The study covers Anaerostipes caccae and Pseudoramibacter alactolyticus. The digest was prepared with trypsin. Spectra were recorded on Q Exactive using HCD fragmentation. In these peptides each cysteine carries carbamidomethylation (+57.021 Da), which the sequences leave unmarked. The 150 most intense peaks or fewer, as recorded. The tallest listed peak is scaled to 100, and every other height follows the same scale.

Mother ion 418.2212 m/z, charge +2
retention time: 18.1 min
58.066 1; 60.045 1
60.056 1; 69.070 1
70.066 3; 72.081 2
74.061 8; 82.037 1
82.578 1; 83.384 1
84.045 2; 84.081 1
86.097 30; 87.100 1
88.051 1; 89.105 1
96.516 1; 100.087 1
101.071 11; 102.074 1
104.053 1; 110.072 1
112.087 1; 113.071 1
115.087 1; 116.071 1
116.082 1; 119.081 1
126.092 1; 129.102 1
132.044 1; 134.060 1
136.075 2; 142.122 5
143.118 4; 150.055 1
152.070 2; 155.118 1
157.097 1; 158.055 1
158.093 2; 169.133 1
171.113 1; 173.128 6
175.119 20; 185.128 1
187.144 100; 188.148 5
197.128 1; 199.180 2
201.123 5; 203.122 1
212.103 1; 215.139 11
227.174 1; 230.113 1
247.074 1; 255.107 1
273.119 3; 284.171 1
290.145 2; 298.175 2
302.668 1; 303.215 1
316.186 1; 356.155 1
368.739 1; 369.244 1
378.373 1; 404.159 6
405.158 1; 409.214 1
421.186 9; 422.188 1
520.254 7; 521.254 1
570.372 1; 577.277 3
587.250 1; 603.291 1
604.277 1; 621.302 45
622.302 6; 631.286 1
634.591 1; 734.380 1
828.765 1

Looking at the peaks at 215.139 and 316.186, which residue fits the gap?
The spacing comes out at 101.047. That corresponds to threonine (T), residue mass 101.048.

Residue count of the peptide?
7 amino acid residues.

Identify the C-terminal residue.
That is arginine (R).

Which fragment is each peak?
imm V (72.081), a1 (74.061), imm L/I (86.097), imm L/I isotope (87.100), imm M (104.053), imm R-NH3 (112.087), y1-NH3 (158.093), internal TV-CO (173.128), y1 (175.119), a2 (187.144), a2 isotope (188.148), b2-H2O (197.128), internal TV (201.123), b2 (215.139), internal MD (247.074), y2-NH3 (273.119), y2 (290.145), b3-H2O (298.175), b3 (316.186), y3-NH3 (404.159), precursor-H2O 2+ (409.214), y3 (421.186), y3 isotope (422.188), y4 (520.254), y4 isotope (521.254), y5-H2O (603.291), y5-NH3 (604.277), y5 (621.302), y5 isotope (622.302), y6 (734.380)

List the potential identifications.
- TITVMDR - 99%

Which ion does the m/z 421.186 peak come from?
The peak at m/z 421.186 is the ion y3, which here means the last 3 residues (MDR), charge 1+.

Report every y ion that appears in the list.
y1, y2, y3, y4, y5 and y6.